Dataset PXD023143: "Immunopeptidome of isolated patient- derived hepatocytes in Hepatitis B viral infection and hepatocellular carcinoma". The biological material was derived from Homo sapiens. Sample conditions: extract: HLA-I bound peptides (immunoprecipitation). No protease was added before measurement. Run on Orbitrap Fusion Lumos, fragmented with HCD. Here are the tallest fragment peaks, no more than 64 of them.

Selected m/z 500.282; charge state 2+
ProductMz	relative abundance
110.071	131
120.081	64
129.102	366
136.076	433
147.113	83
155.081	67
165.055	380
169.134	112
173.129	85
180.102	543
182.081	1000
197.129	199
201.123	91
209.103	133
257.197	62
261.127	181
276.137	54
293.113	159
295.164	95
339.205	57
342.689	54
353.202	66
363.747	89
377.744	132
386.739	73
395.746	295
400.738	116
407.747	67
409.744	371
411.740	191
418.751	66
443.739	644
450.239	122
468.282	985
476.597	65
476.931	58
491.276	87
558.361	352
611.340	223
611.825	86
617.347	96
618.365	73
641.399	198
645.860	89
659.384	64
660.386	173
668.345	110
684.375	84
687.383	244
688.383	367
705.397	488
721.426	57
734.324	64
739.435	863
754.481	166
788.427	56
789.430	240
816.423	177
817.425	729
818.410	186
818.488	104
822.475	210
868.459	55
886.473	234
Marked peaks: y1+ = 182.08 | p-CH4SO++ = 468.28 | y6+ = 739.44 | y7++ = 443.74 | b6+ = 705.40 | Y immonium = 136.08 | b7++ = 409.74 | b6-H2O+ = 687.38 | y7+ = 886.47 | y5+ = 611.34 | y7-CH4SO+ = 822.48 | b2-CH4SO+ = 197.13 | b6-CH4SO+ = 641.40 | y7-CH4SO++ = 411.74 | b2+ = 261.13 | b7-CH4SO+ = 754.48 | b7-H2O++ = 400.74 | b7+ = 818.49 | y2+ = 295.16 | internal SL = 201.12 | p-H2O++ = 491.28 | internal SL-CO = 173.13 | b5+ = 618.37 | b6++ = 353.20 | internal KK = 257.20 | y6-H2O+ = 721.43 | y7-H2O+ = 868.46 | internal M[+15.9949]K = 276.14
Assignment: IM[+15.9949]KKTSLY
Confidence: 50%
Other candidates: IM[+15.9949]KKTSIY (50%)
Measured neutral mass: 998.549 Da